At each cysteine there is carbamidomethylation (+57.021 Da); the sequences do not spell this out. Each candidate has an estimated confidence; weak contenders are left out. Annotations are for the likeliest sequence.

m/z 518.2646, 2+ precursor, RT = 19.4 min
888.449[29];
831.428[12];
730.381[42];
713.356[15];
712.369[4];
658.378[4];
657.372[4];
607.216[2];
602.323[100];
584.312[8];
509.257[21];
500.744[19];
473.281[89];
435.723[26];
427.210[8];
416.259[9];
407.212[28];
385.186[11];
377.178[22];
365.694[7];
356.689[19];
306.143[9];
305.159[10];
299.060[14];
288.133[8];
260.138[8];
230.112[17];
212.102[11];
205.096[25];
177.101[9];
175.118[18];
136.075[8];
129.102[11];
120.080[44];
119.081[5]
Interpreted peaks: 175.12: y1 +R, 416.26: y4 +GAL, 473.28: y5 +G, 602.32: y6 +E, 730.38: y7 +Q, 365.69: y7^2, 831.43: y8 +T, 888.45: y9 +G, 205.10: b2 +FG, 306.14: b3 +T, 584.31: y6-H2O, 712.37: y7-H2O, 713.36: y7-NH3, 356.69: y7-H2O^2, 407.21: y8-H2O^2, 435.72: y9-H2O^2, 288.13: b3-H2O, 177.10: a2, 509.26: prec-H2O^2, 212.10: internal TQ-H2O, 230.11: internal TQ, 120.08: immonium F
Proposed peptide: FGTQEGGALR, probability 99%
Formula: C44H70N14O15; Calculated monoisotopic mass: 1034.5145 Da; Mass error: +0.1 ppm; Bonds covered: 7 of 9; Protein match: CRP-like cAMP-activated global transcriptional regulator (MSMEI_6029, I7GFH6); Species: Mycolicibacterium smegmatis; Residues whose order the peaks leave open: G7-L9

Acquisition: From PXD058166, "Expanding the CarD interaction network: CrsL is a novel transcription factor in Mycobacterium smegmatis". The sample originates from Mycolicibacterium smegmatis. FLAG pull-downs were used to find interaction partners of the essential transcription factor CarD and of ApeB in Mycobacterium smegmatis. Eluates from CarD-FLAG, ApeB-FLAG and untagged wild-type strains were analysed at exponential and stationary growth phase, one run each. The protease here was trypsin. The fragmentation method was HCD, and the measurements were made on Orbitrap Fusion Lumos.